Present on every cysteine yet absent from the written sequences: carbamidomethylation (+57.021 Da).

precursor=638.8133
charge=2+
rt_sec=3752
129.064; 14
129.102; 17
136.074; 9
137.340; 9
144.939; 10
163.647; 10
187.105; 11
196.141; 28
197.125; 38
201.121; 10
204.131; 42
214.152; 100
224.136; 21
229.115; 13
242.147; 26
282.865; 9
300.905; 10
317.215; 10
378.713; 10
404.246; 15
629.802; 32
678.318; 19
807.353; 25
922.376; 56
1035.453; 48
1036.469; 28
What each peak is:
y2+: 204.131
y3+: 317.215
y4+: 404.246
y6+: 678.318
y7+: 807.353
y8+: 922.376
y9+: 1035.453
b2+: 242.147
y1-H2O+: 129.102
y2-NH3+: 187.105
b2-H2O+: 224.136
a2+: 214.152
parent-H2O++: 629.802
internal-SL: 201.121
internal-LD: 229.115
Top candidate: QILDENCSLGK
How sure: confident, 99%
Close rivals: nothing close
Modifications: only the fixed ones; Monoisotopic mass: 1275.6129 Da; Precursor error: -0.7 ppm; Intensity explained: 72%; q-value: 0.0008; Measured neutral mass: 1275.612 Da

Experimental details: The study identifies Nicotiana benthamiana proteins that bind RNA fragments or signal sequences involved in selective small-RNA accumulation. RNA baits were used to trap interacting proteins, which were then identified by LC-MS/MS. Sample details: organism: Nicotiana benthamiana. Enzyme used for proteolysis: trypsin. Fragmentation was carried out by HCD, with Orbitrap Exploris 480 as the instrument.